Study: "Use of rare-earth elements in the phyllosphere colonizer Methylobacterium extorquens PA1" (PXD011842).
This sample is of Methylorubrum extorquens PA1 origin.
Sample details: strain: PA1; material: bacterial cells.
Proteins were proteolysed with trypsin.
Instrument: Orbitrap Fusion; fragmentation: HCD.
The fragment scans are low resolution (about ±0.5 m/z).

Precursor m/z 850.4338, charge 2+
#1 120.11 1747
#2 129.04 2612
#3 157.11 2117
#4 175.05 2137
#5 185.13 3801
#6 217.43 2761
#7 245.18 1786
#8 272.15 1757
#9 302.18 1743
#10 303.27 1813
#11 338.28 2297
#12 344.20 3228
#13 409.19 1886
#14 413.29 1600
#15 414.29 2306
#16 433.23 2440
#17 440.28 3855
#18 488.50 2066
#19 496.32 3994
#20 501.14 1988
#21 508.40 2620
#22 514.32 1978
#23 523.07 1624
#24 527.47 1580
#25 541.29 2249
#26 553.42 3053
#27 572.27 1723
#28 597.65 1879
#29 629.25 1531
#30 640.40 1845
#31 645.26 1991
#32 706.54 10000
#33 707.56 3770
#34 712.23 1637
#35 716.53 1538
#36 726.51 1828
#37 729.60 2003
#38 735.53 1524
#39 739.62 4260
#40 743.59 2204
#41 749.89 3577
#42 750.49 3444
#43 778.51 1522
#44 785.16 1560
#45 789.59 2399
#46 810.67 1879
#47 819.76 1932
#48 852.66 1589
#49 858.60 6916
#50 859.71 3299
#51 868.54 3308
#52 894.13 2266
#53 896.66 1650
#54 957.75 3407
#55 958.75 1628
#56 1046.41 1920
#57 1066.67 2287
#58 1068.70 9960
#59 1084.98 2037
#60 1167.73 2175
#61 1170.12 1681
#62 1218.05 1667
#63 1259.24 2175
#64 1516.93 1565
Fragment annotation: 175.05 (y1 +R) | 433.23 (y4 +SGN) | 645.26 (y6 +VL) | 716.53 (y7 +A) | 858.60 (y9 +AA) | 957.75 (y10 +V) | 185.13 (b2 +AI) | 414.29 (b4 +ND) | 743.59 (b7 +N[+0.9840]DV) | 272.15 (y2-NH3) | 726.51 (b7-NH3) | 157.11 (a2 or y1-H2O) | 859.71 (y9+i) | 958.75 (y10+i)
Interpretation: AINDN[+0.9840]DVVAAAVLSGNR [85%] or AIN[+0.9840]DNDVVAAAVLSGNR [10%]
Chemical formula: C70H118N22O27; Calculated mass: 1698.8537 Da; Mass error: -0.4 ppm